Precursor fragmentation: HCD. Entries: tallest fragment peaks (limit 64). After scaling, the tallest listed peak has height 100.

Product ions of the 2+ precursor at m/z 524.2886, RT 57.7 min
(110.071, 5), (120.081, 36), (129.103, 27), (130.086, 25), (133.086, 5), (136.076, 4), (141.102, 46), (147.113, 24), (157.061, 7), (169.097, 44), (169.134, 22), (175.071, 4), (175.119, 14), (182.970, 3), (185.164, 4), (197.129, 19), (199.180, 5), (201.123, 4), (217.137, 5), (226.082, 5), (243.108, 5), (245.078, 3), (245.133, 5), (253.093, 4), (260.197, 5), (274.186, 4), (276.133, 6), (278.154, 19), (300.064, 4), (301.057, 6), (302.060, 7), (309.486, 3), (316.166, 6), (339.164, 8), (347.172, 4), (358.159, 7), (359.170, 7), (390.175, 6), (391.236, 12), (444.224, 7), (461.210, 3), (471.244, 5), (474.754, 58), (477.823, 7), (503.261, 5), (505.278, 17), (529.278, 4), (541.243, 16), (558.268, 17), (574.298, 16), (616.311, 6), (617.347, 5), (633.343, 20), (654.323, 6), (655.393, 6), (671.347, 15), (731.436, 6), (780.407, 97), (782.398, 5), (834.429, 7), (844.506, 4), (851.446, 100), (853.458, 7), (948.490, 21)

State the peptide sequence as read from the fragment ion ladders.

Neutral precursor mass: 1046.563 Da, from m/z 524.2886 at charge 2+.

From a start of water plus a proton (19.018), the y ions read from the C-terminal end:
y1 147.113: +128.095 = K
y2 278.154: +131.041 = M
y3 391.236: +113.082 = L/I
y4 505.278: +114.042 = N
y5 633.343: +128.065 = Q
y6 780.407: +147.064 = F
y7 851.446: +71.039 = A
y8 948.490: +97.044 = P
Difference between MH+ and the last y ion: 99.08 = V

It matches VPAFQNLMK, which is 1046.558 Da by calculation. The masses do not tell L from I, so that choice is not read from the ladders.

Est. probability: 99%
Fragment annotation: 120.081 = imm. F, 129.103 = y1-H2O, 130.086 = y1-NH3, 141.102 = internal PA-CO, 147.113 = y1, 169.097 = internal PA, 169.134 = a2, 197.129 = b2, 217.137 = internal LM-CO, 243.108 = internal QN, 245.133 = internal LM, 276.133 = internal FQ, 278.154 = y2, 316.166 = internal PAF, 347.172 = internal AFQ, 390.175 = internal FQN, 391.236 = y3, 444.224 = internal PAFQ, 474.754 = y8(2+), 503.261 = internal FQNL, 505.278 = y4, 558.268 = internal PAFQN, 616.311 = y5-NH3, 633.343 = y5, 671.347 = internal PAFQNL, 780.407 = y6, 851.446 = y7, 948.490 = y8